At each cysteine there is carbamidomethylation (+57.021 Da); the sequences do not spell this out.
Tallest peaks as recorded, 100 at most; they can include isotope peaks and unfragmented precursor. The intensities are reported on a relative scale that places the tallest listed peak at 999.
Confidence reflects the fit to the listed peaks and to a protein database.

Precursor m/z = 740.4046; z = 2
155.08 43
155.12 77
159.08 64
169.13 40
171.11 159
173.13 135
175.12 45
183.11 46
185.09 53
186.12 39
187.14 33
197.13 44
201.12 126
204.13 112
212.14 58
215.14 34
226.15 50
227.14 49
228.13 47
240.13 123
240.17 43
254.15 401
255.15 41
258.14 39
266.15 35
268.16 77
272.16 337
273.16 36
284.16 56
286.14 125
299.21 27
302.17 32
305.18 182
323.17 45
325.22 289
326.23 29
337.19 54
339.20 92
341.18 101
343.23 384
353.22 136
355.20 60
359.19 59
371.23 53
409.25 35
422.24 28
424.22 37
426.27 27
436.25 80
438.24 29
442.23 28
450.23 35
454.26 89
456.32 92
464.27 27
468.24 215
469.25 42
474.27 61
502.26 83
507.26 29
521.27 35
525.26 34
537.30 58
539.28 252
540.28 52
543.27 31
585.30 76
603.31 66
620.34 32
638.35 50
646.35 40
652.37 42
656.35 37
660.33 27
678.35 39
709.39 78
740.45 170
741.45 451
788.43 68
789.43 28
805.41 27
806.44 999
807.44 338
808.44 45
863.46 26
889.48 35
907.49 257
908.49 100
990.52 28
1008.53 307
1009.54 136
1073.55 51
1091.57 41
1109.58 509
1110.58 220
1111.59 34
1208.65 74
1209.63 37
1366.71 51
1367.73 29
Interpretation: IGTVTTTPGIAYTGK
Match probability: 99%
Modified residues: none
Formula: C66H110N16O22
Theoretical neutral mass: 1478.7981 Da
Mass error: -2.3 ppm
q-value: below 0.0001
Species: Ruegeria pomeroyi
Measured neutral mass: 1478.795 Da
Explained peaks:
ion	m/z
y8	806.44
y11	1109.58
b3-H2O	254.15
a4	343.23
y8 iso1	807.44
b3	272.16
y10	1008.53
y9	907.49
y5	539.28
y11 iso1	1110.58
y4	468.24
y3	305.18
b2	171.11
b4-H2O	353.22
y10 iso1	1009.54
internal TV-CO	173.13
internal TV	201.12
internal GTV-H2O	240.13
y2	204.13
y9 iso1	908.49
internal PGIA	339.20
b5-H2O	454.26
internal PGIAY	502.26
y7	709.39
internal PGI	268.16
y12	1208.65
y8-H2O	788.43
internal PGIAYT	603.31
internal GT	159.08
y7(2+)	355.20
internal GTVT	359.19
internal TVT-H2O	284.16
b4	371.23
y5 iso1	540.28
y14	1366.71
internal TV-H2O	183.11
y8 iso2	808.44
internal PG	155.08
y4 iso1	469.25
y6	652.37
b3-H2O iso1	255.15
y11-H2O	1091.57
y13-H2O(2+)	646.35
internal GTV	258.14
y2-H2O	186.12
b7-H2O	656.35
b3 iso1	273.16
y9-H2O	889.48
y5-H2O	521.27
y4-H2O	450.23
y11 iso2	1111.59
internal TVT	302.17
y10-H2O	990.52
y8-H2O iso1	789.43

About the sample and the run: Species in the dataset: Alteromonas macleodii and Ruegeria pomeroyi DSS-3. Recorded for this sample: strain: DSS-3; material: cells; medium: acetate. Digestion of the proteins employed trypsin. Instrument for these spectra: Orbitrap Fusion.